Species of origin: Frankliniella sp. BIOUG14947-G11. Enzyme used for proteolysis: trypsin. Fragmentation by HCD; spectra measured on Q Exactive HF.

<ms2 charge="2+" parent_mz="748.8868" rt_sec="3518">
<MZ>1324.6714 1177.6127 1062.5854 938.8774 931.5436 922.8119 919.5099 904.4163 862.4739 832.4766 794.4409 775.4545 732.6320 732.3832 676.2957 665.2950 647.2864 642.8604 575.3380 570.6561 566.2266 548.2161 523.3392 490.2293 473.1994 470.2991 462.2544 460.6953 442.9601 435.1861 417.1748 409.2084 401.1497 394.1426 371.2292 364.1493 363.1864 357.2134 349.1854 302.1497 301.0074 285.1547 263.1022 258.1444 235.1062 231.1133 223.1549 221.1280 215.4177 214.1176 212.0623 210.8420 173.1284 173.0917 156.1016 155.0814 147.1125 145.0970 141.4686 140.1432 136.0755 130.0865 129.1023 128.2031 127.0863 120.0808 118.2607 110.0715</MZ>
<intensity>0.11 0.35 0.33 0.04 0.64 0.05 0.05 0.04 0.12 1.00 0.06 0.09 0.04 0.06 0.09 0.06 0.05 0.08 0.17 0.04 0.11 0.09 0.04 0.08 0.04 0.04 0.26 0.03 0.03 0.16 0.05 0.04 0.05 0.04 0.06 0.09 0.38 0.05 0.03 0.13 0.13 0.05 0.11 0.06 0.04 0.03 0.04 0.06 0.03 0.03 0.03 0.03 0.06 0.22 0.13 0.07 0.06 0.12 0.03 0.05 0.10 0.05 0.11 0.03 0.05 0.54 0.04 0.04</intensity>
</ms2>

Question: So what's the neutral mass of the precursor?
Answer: 1495.759 Da, the result of (m/z minus 1.00728) times 2.

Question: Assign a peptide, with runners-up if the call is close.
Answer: ATFDMVGK(+72.02)IVSEK
Estimated probability: 90%
Alternatives: none

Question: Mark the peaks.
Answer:
147.11,y1
363.19,y3
462.25,y4
575.34,y5
775.45,y6
832.48,y7
931.54,y8
1062.59,y9
1177.61,y10
1324.67,y11
173.09,b2
435.19,b4
566.23,b5
665.30,b6
129.10,y1-H2O
130.09,y1-NH3
258.14,y2-H2O
155.08,b2-H2O
302.15,b3-H2O
417.17,b4-H2O
548.22,b5-H2O
647.29,b6-H2O
904.42,b8-H2O
145.10,a2
231.11,internal MV
235.11,internal FD-CO
263.10,internal FD
357.21,internal VGK(+72.02)
364.15,internal TFD
371.23,internal GK(+72.02)I
394.14,internal FDM
470.30,internal VGK(+72.02)I
120.08,immonium F